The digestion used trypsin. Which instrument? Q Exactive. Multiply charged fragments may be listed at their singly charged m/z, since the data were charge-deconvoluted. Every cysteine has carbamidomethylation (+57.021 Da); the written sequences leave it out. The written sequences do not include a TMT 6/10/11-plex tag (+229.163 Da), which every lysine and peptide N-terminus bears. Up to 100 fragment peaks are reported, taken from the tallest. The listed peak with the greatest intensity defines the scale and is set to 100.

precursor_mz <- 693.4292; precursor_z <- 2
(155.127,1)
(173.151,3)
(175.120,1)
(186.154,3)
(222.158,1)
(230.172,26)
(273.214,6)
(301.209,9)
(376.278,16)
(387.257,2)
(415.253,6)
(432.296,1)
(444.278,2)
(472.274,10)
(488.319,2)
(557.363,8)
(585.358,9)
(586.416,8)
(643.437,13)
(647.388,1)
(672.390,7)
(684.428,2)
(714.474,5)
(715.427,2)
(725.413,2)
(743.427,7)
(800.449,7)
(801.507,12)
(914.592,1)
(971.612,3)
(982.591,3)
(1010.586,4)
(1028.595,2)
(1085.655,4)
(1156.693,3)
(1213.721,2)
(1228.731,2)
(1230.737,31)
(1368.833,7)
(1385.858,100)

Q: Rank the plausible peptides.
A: ANGISAGPIK
Estimated probability: 0.99

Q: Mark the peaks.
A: 376.278: y1, 586.416: y3, 643.437: y4, 714.474: y5, 801.507: y6, 914.592: y7, 971.612: y8, 1085.655: y9, 301.209: b1, 415.253: b2, 472.274: b3, 585.358: b4, 672.390: b5, 743.427: b6, 800.449: b7, 1010.586: b9, 725.413: b6-H2O, 273.214: a1, 387.257: a2, 444.278: a3, 557.363: a4, 982.591: a9, 684.428: precursor-H2O^2, 1385.858: precursor, 230.172: tag ion

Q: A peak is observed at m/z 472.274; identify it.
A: m/z 472.274 corresponds to b3, i.e. the first 3 residues (ANG), charge 1+.

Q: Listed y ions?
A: y1, y3, y4, y5, y6, y7, y8 and y9.

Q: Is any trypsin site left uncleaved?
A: The peptide contains none.

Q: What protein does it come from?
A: Enoyl-[acyl-carrier-protein] reductase [NADH] (fabI1, Q0K919), residues 184 to 193.